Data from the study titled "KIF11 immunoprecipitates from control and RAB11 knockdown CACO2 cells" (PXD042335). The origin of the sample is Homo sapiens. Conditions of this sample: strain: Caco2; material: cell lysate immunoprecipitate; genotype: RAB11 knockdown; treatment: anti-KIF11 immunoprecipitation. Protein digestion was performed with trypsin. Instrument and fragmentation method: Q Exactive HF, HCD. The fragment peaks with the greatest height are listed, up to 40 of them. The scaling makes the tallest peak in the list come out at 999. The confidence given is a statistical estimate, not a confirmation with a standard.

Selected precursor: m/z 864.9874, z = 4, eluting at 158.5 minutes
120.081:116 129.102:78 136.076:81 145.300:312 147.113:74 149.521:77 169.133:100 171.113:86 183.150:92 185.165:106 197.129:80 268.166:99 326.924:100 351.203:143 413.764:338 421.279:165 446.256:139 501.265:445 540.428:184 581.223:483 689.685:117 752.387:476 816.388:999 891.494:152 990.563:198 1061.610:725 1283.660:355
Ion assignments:
147.113: y1+
501.265: y4+
816.388: y7+
1283.660: y12+
891.494: b9+
446.256: b9++
990.563: b10+
1061.610: b11+
129.102: y1-H2O+
752.387: y7-CH4SO+
169.133: int(PV-CO)
171.113: int(AV)
197.129: int(PV)
268.166: int(PAV)
421.279: int(PPII)
Proposed peptide: EPVRAPAVAVAPTPVQPPIIVAPVATVPAM(+15.99)PQEK
Confidence in the match: 0.60
Close rivals: another sequence or form, 0.40
Precursor neutral mass: 3455.920 Da